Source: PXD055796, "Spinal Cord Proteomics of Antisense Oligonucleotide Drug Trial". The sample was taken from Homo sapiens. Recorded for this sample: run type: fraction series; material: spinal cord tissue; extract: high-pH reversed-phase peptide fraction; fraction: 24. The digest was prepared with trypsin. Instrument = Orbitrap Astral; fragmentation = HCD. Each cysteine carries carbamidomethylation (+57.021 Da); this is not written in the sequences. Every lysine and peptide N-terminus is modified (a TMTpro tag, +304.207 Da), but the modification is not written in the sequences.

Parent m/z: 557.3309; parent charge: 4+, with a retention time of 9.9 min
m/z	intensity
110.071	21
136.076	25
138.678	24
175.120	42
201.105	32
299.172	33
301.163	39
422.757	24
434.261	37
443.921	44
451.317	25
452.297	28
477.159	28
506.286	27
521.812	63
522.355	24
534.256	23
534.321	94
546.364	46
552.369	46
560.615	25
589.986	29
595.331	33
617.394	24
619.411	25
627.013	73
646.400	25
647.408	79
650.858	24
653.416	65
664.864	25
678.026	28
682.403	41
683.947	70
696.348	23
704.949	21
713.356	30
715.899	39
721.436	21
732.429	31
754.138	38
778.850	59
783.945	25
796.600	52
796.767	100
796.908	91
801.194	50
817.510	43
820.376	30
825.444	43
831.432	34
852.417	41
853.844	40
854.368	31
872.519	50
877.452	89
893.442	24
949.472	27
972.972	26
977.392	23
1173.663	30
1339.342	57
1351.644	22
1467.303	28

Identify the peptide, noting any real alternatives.
* QTIIGQPMSVTITTK (prob. 99%)

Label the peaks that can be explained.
{"b2": 534.321, "b3": 647.408, "y3": 653.416, "y2": 552.369, "b5": 817.510, "b8": 1173.663, "a3": 619.411, "y1": 451.317}

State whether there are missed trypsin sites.
No.